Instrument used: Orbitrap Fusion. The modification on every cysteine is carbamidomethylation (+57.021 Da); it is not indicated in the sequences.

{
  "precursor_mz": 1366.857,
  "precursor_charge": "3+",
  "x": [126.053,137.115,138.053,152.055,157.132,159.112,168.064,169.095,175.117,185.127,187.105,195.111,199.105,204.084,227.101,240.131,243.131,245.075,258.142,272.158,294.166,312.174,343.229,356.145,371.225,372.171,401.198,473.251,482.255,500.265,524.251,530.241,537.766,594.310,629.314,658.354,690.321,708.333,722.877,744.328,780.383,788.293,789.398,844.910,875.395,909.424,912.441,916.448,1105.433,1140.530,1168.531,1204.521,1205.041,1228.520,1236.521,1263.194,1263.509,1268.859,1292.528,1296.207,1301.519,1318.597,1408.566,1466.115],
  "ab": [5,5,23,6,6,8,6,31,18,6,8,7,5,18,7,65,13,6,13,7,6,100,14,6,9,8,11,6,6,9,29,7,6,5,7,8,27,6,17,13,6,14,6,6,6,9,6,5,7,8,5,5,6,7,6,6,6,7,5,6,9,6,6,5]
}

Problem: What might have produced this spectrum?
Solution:
- VSALEEDMDDVES[+79.9663]S[+79.9663]EEEEEEDEKLERVPS[+79.9663]PDHR (prob. 99%)

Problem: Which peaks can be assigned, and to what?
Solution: 175.117 (y1) | 312.174 (y2) | 524.251 (y4) | 788.293 (y6) | 187.105 (b2) | 258.142 (b3) | 371.225 (b4) | 500.265 (b5) | 629.314 (b6) | 744.328 (b7) | 1105.433 (b10) | 294.166 (y2-18) | 690.321 (y6-98) | 789.398 (y7-98) | 473.251 (y8-98^2+) | 537.766 (y9-98^2+) | 594.310 (y10-98^2+) | 658.354 (y11-98^2+) | 722.877 (y12-98^2+) | 780.383 (y13-98^2+) | 844.910 (y14-98^2+) | 909.424 (y15-98^2+) | 169.095 (b2-18) | 240.131 (b3-18) | 482.255 (b5-18) | 159.112 (a2) | 343.229 (a4) | 157.132 (internal AL-28) | 185.127 (internal AL) | 243.131 (internal LE) | 245.075 (internal ED) | 272.158 (internal SAL) | 372.171 (internal LEE) | 401.198 (internal SALE)

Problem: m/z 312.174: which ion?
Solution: It is y2 at m/z 312.174: the last 2 residues (HR), charge 1+.